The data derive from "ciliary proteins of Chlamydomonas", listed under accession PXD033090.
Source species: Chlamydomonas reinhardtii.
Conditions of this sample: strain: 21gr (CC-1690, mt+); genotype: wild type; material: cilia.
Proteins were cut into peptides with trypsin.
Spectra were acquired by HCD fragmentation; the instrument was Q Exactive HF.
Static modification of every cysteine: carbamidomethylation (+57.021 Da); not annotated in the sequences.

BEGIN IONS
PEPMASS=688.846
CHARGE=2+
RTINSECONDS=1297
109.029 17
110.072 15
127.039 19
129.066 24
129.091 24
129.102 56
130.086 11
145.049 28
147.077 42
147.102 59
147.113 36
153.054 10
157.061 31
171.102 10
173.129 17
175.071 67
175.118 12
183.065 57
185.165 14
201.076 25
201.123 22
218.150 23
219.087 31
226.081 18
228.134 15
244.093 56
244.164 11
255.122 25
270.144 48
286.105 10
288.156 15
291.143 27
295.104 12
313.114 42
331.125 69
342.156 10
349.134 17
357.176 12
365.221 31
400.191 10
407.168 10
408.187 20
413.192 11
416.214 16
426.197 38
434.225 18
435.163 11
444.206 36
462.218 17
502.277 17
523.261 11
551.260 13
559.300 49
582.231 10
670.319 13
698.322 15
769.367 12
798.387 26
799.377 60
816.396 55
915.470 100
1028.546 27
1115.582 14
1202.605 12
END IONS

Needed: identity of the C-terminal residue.
K, that is, lysine.

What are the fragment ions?
147.11 y1 +K, 218.15 y2 +A, 365.22 y3 +F, 502.28 y4 +H, 559.30 y5 +G, 816.40 y7 +QE, 915.47 y8 +V, 1028.55 y9 +L, 1115.58 y10 +S, 1202.61 y11 +S, 175.07 b2 +SS, 349.13 b4 +SS, 462.22 b5 +L, 129.10 y1-H2O, 130.09 y1-NH3, 201.12 y2-NH3, 798.39 y7-H2O, 799.38 y7-NH3, 400.19 y7-NH3^2, 157.06 b2-H2O, 244.09 b3-H2O, 331.13 b4-H2O, 444.21 b5-H2O, 147.08 a2, 434.23 a5, 228.13 VQ internal, 270.14 SSL-H2O internal, 288.16 SSL internal, 342.16 GHF internal, 357.18 VQE internal, 413.19 GHFA internal, 110.07 H immonium

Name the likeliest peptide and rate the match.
{"SSSSLVQEGHFAK": "99%"}